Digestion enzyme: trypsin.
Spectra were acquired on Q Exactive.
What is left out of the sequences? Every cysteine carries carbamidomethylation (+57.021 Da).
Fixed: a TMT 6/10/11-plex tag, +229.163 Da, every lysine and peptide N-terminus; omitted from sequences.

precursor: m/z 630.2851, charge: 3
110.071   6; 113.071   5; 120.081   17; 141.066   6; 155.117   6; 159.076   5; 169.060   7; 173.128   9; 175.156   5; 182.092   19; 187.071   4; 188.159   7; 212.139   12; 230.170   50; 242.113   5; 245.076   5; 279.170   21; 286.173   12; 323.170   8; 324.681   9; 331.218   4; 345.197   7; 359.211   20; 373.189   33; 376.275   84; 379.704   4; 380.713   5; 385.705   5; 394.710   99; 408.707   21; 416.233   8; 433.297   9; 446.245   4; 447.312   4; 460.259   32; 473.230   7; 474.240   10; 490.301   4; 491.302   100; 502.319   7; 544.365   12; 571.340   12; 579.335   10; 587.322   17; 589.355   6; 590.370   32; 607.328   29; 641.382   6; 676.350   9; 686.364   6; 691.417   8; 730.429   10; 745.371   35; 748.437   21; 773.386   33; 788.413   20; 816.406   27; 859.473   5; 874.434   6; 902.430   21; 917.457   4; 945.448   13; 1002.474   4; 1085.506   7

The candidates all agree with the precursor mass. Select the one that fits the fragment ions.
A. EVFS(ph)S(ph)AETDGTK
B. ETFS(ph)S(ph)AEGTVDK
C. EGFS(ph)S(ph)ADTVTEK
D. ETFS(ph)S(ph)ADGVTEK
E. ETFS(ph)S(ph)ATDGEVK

The peptide is ETFS(ph)S(ph)AEGTVDK (B).

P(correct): 99%
Assignments: 120.081 is F immonium; 230.170 is whole tag; 331.218 is a1; 359.211 is b1; 376.275 is y1; 460.259 is b2; 491.302 is y2; 579.335 is a3; 590.370 is y3; 607.328 is b3; 676.350 is b4-H3PO4; 691.417 is y4; 730.429 is y5-H2O; 748.437 is y5; 859.473 is y6-H2O